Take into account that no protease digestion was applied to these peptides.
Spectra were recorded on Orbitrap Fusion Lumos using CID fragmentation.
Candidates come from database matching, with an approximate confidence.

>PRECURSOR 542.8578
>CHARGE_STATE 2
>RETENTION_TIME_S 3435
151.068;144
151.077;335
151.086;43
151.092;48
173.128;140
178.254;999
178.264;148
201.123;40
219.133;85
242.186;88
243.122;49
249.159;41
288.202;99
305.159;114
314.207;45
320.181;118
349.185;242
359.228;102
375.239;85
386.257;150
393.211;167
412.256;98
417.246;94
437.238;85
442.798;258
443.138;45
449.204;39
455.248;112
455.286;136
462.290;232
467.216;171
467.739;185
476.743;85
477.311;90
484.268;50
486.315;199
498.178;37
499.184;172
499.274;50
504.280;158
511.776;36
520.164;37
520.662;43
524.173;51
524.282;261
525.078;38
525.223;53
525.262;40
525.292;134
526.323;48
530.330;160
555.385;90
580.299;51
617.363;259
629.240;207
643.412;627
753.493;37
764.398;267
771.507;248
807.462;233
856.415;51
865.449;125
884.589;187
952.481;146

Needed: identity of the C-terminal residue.
Leucine or isoleucine (L/I)

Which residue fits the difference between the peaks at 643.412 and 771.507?
Difference 128.095, in line with lysine (K) (residue mass 128.095).

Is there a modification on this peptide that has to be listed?
No, none to report.

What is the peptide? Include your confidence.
{"TVIKLIERL": "high"}

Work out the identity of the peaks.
[(643.412, "y5"), (442.798, "y7^2+"), (771.507, "y6"), (884.589, "y7"), (530.330, "y4"), (386.257, "y6^2+"), (173.128, "a2"), (288.202, "y2"), (417.246, "y3"), (555.385, "b5"), (477.311, "b8^2+"), (314.207, "b3"), (201.123, "b2"), (753.493, "y6-H2O")]
Further peaks fit a co-eluting peptide: KVFELM(ox)TSL (2+), giving y2 219.133, y3 320.181, b3 375.239, y4 467.216, b4 504.280, y5 580.299, b5 617.363, b6 764.398, y7 856.415, b7 865.449, b8 952.481